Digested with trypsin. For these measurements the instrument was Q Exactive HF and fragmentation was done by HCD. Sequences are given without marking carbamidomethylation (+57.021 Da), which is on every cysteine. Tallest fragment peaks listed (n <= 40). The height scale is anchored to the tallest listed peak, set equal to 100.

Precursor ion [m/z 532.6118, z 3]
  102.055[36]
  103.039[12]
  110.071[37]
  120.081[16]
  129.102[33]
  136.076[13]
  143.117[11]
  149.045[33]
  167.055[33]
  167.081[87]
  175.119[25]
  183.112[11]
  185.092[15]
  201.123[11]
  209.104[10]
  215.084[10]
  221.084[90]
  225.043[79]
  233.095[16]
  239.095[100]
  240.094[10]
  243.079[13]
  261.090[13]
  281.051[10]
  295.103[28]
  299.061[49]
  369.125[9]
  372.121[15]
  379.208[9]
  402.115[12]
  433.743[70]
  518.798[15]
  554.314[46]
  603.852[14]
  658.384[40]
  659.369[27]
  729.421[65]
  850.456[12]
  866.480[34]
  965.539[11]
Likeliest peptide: EMEVAAVHAVAELAR [99%]
Formula: C68H114N20O22S
Calculated mass: 1594.8137 Da
Precursor mass error: -0.1 ppm
Intensity explained: 42%
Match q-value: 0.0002
Measured neutral mass: 1594.814 Da
Residues the ladder does not order: E1-M2, V10-A14
Interpreted peaks: y1 +R 175.119, y6 658.384, y7 +A 729.421, y8 +H 866.480, y8²⁺ 433.743, y9 +V 965.539, y10²⁺ +A 518.798, y11²⁺ +A 554.314, y12²⁺ +V 603.852, b2 +EM 261.090, y13-H2O²⁺ 659.369, b2-H2O 243.079, b3-H2O 372.121, a1 102.055, a2 233.095, internal-HA 209.104, internal-AAVH 379.208, immonium H 110.071